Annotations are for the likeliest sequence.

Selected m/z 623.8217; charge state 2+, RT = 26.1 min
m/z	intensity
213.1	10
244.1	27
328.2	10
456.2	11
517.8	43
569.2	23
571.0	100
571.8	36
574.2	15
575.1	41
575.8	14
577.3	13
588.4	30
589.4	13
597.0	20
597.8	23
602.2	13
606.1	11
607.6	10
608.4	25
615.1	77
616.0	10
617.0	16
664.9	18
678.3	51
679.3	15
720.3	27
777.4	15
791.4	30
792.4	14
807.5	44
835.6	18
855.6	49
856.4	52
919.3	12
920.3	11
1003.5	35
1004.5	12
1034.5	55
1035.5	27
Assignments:
244.1	y2
577.3	y5
678.3	y6
791.4	y7
919.3	y8
1034.5	y9
517.8	y9²⁺
574.2	y10²⁺
213.1	b2
328.2	b3
456.2	b4
569.2	b5
1003.5	b9
615.1	precursor-H2O²⁺
679.3	y6+i
792.4	y7+i
1004.5	b9+i
1035.5	y9+i
ID: VLDQLTM[Oxidation]DAPK
Probability correct: 99%
Modifications: oxidation on M7
Elemental formula: C53H91N13O19S
Theoretical neutral mass: 1245.6275 Da
Mass error: +1.1 ppm
Intensity explained: 45%
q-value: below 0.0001
Organism: Eubacterium limosum
Observed mass: 1245.629 Da

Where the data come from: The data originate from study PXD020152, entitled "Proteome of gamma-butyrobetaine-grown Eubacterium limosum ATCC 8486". The analysed material came from Eubacterium limosum. The digest was prepared with trypsin. Measured on Orbitrap Fusion. MS2 resolution: low (0.5 m/z tolerance).